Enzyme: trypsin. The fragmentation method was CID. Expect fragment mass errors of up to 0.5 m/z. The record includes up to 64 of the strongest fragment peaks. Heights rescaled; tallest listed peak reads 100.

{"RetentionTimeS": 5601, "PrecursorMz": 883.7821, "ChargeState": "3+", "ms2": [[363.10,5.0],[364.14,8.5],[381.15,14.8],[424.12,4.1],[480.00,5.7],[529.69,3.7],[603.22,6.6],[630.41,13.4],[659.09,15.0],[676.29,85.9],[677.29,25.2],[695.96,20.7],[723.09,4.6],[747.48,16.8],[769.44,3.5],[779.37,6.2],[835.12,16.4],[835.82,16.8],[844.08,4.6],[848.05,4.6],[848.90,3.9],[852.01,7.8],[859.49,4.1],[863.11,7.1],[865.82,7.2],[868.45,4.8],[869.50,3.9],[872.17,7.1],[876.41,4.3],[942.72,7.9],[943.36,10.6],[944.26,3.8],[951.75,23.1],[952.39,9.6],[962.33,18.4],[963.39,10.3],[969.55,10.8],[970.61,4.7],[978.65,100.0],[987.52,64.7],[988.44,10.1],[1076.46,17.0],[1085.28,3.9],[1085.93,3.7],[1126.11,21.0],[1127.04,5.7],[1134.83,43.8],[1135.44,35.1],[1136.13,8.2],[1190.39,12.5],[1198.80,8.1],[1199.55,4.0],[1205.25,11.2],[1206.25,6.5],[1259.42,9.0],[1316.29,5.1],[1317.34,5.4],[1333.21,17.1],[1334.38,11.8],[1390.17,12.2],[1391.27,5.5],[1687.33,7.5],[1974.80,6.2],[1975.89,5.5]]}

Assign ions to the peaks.
* 363.10 = y_3-18
* 364.14 = y_3-17
* 381.15 = y_3
* 480.00 = y_4
* 630.41 = y_12^2
* 659.09 = y_13^2
* 676.29 = y_6
* 677.29 = y_6 M+1
* 695.96 = b_11^2
* 723.09 = y_14^2
* 747.48 = y_7
* 835.12 = y_16-18^2 or b_14-18^2
* 844.08 = y_16^2
* 876.41 = b_6
* 952.39 = b_16^2
* 962.33 = y_9
* 978.65 = b_17-18^2
* 987.52 = b_17^2
* 1076.46 = b_8
* 1126.11 = b_20-18^2
* 1134.83 = b_20^2
* 1198.80 = b_21^2
* 1259.42 = y_12

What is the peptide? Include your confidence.
[+229.1629]-SSSQEQSLEQGPSLNTAPVVQPH
Certainty: high, 99%

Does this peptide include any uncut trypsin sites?
Missed sites: 0.

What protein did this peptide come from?
Brefeldin A-inhibited guanine nucleotide-exchange protein 3 (Arfgef3, Q3UGY8, Mus musculus), residues 1056 to 1078.

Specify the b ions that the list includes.
b6, b8, b11, b16, b17, b20 and b21.

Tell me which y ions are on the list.
y3, y4, y6, y7, y9, y12, y13, y14 and y16.